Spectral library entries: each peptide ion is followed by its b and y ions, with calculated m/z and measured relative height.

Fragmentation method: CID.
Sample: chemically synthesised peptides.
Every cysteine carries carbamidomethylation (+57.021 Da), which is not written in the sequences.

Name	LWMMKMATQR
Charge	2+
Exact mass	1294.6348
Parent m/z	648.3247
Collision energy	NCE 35
#m/e;relative abundance;Annotation
300.171;0.61;b2
303.178;0.04;y2
345.677;0.02;b5^2
367.703;0.06;y6^2
404.225;0.15;y3
411.197;0.02;b6^2
431.211;0.43;b3
433.223;0.06;y7^2
446.716;0.03;b7^2
475.262;0.41;y4
497.240;0.02;b8^2
498.743;0.84;y8^2
561.269;0.01;b9^2
562.252;0.12;b4
591.783;0.64;y9^2
606.303;1.00;y5
690.347;0.06;b5
734.398;0.65;y6
821.387;0.20;b6
865.438;0.71;y7
892.424;0.09;b7
993.472;0.03;b8
996.479;0.80;y8
1121.530;0.07;b9

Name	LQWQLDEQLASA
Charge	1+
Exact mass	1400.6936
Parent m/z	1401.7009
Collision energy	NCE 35
#m/e;relative abundance;Annotation
556.288;0.01;b4
669.372;0.04;b5
784.399;0.05;b6
846.420;0.02;y8
913.441;0.12;b7
974.479;0.03;y9
1041.500;0.25;b8
1154.584;0.50;b9
1160.558;0.09;y10
1225.621;1.00;b10
1288.617;0.01;y11
1312.653;0.61;b11

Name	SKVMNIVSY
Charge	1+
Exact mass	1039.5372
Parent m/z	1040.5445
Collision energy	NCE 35
#m/e;relative abundance;Annotation
315.203;0.02;b3
368.182;0.02;y3
446.243;0.07;b4
560.286;0.07;b5
595.309;0.09;y5
673.370;0.55;b6
726.349;0.04;y6
772.439;1.00;b7
825.417;0.01;y7
859.471;0.68;b8

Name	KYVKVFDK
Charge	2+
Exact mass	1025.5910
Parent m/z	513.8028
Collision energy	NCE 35
#m/e;relative abundance;Annotation
147.113;0.02;y1
262.140;0.07;y2
292.166;0.07;b2
391.234;0.10;b3
409.208;0.17;y3
440.750;0.14;b7^2
449.755;0.31;y7^2
508.277;0.12;y4
618.397;0.12;b5
636.372;0.19;y5
735.440;0.43;y6
765.466;0.07;b6
880.493;0.48;b7
898.503;1.00;y7

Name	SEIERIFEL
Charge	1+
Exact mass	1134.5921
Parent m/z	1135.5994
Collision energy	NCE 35
#m/e;relative abundance;Annotation
330.166;0.02;b3
459.209;0.04;b4
615.310;0.34;b5
677.398;0.48;y5
728.394;0.08;b6
806.441;0.14;y6
875.462;0.18;b7
919.525;0.98;y7
1004.505;1.00;b8
1048.567;0.02;y8

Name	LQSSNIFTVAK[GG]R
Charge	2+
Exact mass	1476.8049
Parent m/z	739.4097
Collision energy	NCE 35
#m/e;relative abundance;Annotation
242.150;0.10;b2
329.182;0.04;b3
417.257;0.15;y2
418.243;0.02;y6^2
488.294;0.52;y3
530.257;0.04;b5
531.806;0.03;y8^2
575.322;0.01;y9^2
587.362;0.21;y4
618.838;0.24;y10^2
643.341;0.17;b6
682.868;0.12;y11^2
688.410;0.50;y5
790.409;0.06;b7
835.478;1.00;y6
891.457;0.02;b8
948.562;0.19;y7
990.525;0.08;b9
1061.563;0.03;b10
1062.605;0.15;y8
1149.637;0.11;y9
1236.670;0.50;y10
1303.700;0.09;b11

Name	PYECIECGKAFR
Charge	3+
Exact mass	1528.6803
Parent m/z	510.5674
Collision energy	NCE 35
#m/e;relative abundance;Annotation
175.119;0.03;y1
261.123;0.14;b2
289.674;0.03;y5^2
322.187;0.03;y2
369.689;0.17;y6^2
390.166;0.08;b3
393.224;0.09;y3
434.211;0.05;y7^2
490.753;0.08;y8^2
521.319;0.02;y4
550.197;0.04;b4
569.239;0.01;b9^2
570.768;0.20;y9^2
578.341;0.08;y5
604.757;0.01;b10^2
635.289;1.00;y10^2
663.281;0.04;b5
716.821;0.80;y11^2
738.372;0.07;y6
792.323;0.04;b6
867.414;0.05;y7
980.498;0.01;y8

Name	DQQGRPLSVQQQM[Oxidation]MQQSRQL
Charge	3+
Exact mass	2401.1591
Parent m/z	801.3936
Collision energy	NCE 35
#m/e;relative abundance;Annotation
244.093;0.06;b2
252.150;0.03;y4^2
260.160;0.14;y2
341.667;0.06;b6^2
372.151;0.11;b3
416.262;0.23;y3
429.173;0.06;b4
441.725;0.03;b8^2
445.729;0.06;y7^2
491.259;0.11;b9^2
503.294;0.57;y4
519.247;0.06;y8^2
555.289;0.11;b10^2
583.276;0.11;y9^2
585.274;0.40;b5
619.318;0.31;b11^2
631.352;0.54;y5
647.306;0.20;y10^2
682.327;0.11;b6
683.347;0.40;b12^2
711.335;0.31;y11^2
756.865;0.40;b13^2
759.411;0.51;y6
760.869;0.37;y12^2
795.411;0.11;b7
822.385;0.29;b14^2
860.927;0.03;y14^2
882.443;0.17;b8
886.414;0.60;b15^2
890.451;0.29;y7
909.453;0.23;y15^2
950.444;0.91;b16^2
981.511;0.37;b9
987.504;0.14;y16^2
993.960;0.49;b17^2
1016.015;0.29;y17^2
1037.487;0.23;y8
1072.010;1.00;b18^2
1080.044;0.40;y18^2
1109.570;0.26;b10
1136.040;0.26;b19^2
1165.545;0.17;y9
1237.628;0.06;b11
1293.604;0.06;y10
1365.687;0.06;b12

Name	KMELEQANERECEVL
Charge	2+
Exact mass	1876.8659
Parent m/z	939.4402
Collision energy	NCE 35
#m/e;relative abundance;Annotation
389.185;0.04;b3
502.269;0.03;b4
520.244;0.01;y4
615.301;0.02;b10^2
631.312;0.08;b5
679.822;0.03;b11^2
688.809;0.02;y11^2
745.351;0.02;y12^2
759.371;0.11;b6
805.387;0.15;y6
809.872;0.03;y13^2
824.359;0.54;b13^2
830.408;0.06;b7
873.893;1.00;b14^2
875.393;0.05;y14^2
1048.473;0.17;y8
1073.493;0.07;b9
1119.510;0.21;y9
1229.594;0.08;b10
1247.568;0.21;y10
1358.637;0.09;b11
1376.611;0.15;y11
1489.695;0.10;y12
1618.738;0.09;y13
1749.778;0.04;y14